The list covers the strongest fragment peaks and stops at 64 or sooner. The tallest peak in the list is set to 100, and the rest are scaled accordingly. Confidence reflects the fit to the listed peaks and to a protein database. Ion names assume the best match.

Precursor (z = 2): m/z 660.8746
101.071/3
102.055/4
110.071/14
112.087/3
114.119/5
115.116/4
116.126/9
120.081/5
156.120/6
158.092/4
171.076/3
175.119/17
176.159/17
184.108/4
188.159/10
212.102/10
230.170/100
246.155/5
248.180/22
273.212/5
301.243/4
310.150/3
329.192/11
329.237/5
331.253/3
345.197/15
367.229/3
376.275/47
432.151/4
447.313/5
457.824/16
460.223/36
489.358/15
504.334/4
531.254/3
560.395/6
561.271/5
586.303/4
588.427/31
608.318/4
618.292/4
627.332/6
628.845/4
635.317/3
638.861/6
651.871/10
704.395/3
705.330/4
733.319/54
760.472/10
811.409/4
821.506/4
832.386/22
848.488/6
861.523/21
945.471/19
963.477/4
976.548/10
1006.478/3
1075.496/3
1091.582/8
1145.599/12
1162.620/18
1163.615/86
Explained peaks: cleaved tag 230.170 | b5 733.319 | y1 376.275 | b2 460.223 | y3 588.427 | b6 832.386 | y6 861.523 | b7 945.471 | y2 489.358 | b1 345.197 | prec-H2O^2+ 651.871 | y7 976.548 | y5 760.472 | b3 561.271 | b4 618.292
Possible identities:
- (+229.16)-DDTGDVLK(+229.16) (prob. 99%)
Mods: a TMT 6/10/11-plex tag on the N-terminus and a TMT 6/10/11-plex tag on K8 | Formula: C51[13C]8H99N11[15N]2O20 | Monoisotopic mass: 1319.7338 Da | Precursor error: +0.6 ppm | Intensity explained: 50% | Bond coverage: 7 of 7 | Species: Nematostella vectensis | Precursor neutral mass: 1319.735 Da | Order not shown by the fragments: none

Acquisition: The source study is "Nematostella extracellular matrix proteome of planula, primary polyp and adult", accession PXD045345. Organism of origin: Nematostella vectensis. Sample conditions: material: decellularized mesoglea (extracellular matrix). Proteolytic enzyme: trypsin. Run on Q Exactive.